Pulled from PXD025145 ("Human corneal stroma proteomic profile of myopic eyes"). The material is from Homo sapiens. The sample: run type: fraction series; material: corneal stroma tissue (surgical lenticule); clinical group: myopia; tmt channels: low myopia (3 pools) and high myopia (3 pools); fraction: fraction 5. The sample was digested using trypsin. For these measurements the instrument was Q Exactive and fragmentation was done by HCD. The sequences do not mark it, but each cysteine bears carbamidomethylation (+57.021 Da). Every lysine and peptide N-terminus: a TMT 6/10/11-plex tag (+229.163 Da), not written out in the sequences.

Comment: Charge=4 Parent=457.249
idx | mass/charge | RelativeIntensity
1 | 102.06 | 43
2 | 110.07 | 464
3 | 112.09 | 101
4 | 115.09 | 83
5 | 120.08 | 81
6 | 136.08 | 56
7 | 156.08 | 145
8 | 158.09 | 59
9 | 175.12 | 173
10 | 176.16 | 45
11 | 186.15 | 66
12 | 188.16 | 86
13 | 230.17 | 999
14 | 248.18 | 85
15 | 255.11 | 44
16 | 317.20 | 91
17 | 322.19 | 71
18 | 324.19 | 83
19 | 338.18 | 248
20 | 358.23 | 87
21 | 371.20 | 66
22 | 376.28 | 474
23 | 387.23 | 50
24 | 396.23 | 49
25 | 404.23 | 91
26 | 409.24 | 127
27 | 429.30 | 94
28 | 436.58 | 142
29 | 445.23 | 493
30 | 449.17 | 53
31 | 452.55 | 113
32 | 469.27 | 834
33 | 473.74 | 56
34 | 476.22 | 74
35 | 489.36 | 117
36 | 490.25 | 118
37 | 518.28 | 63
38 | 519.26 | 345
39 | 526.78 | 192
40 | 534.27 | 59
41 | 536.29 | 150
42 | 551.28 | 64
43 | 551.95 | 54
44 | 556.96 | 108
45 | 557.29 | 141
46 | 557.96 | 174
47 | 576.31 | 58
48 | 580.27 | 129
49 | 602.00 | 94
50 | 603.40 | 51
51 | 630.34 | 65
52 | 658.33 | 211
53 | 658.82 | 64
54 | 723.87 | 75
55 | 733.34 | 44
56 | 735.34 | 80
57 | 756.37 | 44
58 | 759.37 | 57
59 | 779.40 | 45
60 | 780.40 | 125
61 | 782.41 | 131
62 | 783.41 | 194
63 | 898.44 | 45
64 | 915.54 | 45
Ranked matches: no confident match